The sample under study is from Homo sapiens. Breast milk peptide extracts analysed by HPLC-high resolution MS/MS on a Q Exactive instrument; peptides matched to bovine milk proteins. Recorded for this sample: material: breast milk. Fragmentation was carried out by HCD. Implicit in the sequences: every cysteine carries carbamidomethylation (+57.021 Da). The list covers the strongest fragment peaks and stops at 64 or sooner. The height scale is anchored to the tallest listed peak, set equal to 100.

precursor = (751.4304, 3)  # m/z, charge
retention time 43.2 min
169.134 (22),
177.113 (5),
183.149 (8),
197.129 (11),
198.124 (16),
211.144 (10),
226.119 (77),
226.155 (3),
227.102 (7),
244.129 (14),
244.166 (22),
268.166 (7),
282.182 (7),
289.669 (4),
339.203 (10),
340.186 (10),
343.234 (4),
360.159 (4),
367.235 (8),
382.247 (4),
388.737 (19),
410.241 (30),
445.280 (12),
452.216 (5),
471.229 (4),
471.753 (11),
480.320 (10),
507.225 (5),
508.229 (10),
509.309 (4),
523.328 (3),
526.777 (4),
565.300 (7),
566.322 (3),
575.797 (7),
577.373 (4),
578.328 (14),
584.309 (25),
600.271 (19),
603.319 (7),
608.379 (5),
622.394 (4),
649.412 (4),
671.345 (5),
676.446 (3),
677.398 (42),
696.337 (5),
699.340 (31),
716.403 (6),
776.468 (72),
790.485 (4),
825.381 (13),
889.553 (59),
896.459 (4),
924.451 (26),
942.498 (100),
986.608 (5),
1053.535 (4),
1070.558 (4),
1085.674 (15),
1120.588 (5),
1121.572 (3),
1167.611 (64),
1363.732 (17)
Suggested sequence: PLAQPAVVLPVPQPEIMEVPK, firm
Mods: none; Molecular formula: C105H174N24O28S; Intensity explained: 83%; Cleavages seen: 15 of 20; Protein: Beta-casein (CSN2, P05814); Residues: 83-103; Protein's organism: Homo sapiens; Order not fixed by the main ion series: P1-L2, P5-A6, P14-E15, M17-E18, P20-K21
Identified fragments: 244.166: y2; 343.234: y3; 603.319: y5; 716.403: y6; 942.498: y8; 471.753: y8^2; 1070.558: y9; 1167.611: y10; 584.309: y10^2; 1363.732: y12; 211.144: b2; 282.182: b3; 410.241: b4; 578.328: b6; 677.398: b7; 776.468: b8; 889.553: b9; 986.608: b10; 1085.674: b11; 226.155: y2-H2O; 1053.535: y9-NH3; 526.777: y9-H2O^2; 575.797: y10-NH3^2; 183.149: a2; 382.247: a4; 169.134: PV-CO internal; 197.129: PV internal; 198.124: QP-CO internal; 226.119: QP internal; 227.102: PE internal; 268.166: PAV internal; 340.186: PEI internal; 360.159: MEV internal; 367.235: PAVV internal; 452.216: PQPE internal; 471.229: PEIM internal; 480.320: PAVVL internal; 565.300: PQPEI internal; 577.373: PAVVLP internal; 600.271: PEIME internal; 696.337: PQPEIM internal; 699.340: PEIMEV internal